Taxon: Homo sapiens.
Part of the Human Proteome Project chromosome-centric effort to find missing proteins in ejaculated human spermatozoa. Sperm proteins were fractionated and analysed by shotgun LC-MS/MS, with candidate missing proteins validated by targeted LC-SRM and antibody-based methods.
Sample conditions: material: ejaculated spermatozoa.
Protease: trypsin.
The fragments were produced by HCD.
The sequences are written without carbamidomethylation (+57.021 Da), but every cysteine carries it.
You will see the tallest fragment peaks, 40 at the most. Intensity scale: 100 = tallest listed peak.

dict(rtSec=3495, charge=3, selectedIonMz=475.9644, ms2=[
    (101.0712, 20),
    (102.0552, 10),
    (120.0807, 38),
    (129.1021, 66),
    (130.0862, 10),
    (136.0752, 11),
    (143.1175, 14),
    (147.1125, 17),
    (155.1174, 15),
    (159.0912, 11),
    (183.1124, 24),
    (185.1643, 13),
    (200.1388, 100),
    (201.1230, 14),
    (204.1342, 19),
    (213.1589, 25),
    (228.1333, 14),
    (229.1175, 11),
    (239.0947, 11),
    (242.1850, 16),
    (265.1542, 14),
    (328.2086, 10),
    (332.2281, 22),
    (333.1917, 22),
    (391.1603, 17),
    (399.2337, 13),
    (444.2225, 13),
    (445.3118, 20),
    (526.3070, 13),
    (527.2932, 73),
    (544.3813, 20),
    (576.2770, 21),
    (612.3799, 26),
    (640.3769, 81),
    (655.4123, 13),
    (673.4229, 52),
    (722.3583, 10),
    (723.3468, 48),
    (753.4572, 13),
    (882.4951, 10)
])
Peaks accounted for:
101.0712,immonium Q
102.0552,immonium E
129.1021,y1-H2O
130.0862,y1-NH3
147.1125,y1
204.1342,y2
328.2086,y6-H2O 2+
332.2281,y3
399.2337,b3
445.3118,y4
527.2932,b4
544.3813,y5
612.3799,a5
640.3769,b5
655.4123,y6-H2O
673.4229,y6
753.4572,b6
882.4951,b7
Candidate: RLQ[+0.9840]QLIEVLKGK
ID confidence: 0.95
Also possible: RLQQ[+0.9840]LIEVLKGK (confidence 0.05)
Localization is not certain.
Modifications: deamidation on Q3
Formula: C64H116N18O18
Monoisotopic mass: 1424.8715 Da
Precursor error: -0.1 ppm
Bonds covered: 9 of 11
Protein match: Acrosin (ACR, P10323)
Position in protein: 387-398
Species: Homo sapiens
Observed mass: 1424.871 Da
Order not shown by the fragments: R1-Q3